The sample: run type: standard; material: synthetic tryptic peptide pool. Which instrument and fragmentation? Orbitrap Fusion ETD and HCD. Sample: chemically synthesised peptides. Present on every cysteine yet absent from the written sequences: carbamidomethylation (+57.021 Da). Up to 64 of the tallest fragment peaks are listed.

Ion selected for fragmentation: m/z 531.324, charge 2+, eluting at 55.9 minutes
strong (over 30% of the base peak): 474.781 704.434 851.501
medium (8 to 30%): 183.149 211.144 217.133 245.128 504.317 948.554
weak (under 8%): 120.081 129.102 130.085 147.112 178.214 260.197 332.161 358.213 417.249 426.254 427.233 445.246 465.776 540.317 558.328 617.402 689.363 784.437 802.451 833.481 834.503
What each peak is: 147.11 (y1+), 260.20 (y2+), 504.32 (y4+), 617.40 (y5+), 704.43 (y6+), 851.50 (y7+), 426.25 (y7++), 948.55 (y8+), 474.78 (y8++), 211.14 (b2+), 358.21 (b3+), 445.25 (b4+), 558.33 (b5+), 802.45 (b7+), 129.10 (y1-H2O+), 130.09 (y1-NH3+), 417.25 (y7-H2O++), 465.78 (y8-H2O++), 427.23 (b4-H2O+), 540.32 (b5-H2O+), 784.44 (b7-H2O+), 183.15 (a2+), 217.13 (int. PF-CO), 245.13 (int. PF), 332.16 (int. PFS), 689.36 (int. PFSLPF), 120.08 (imm(F))
Candidates:
1. LPFSLPFLK [very high]
Mods: none
Matched intensity: 99%
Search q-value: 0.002
Order not fixed by the main ion series: P6-F7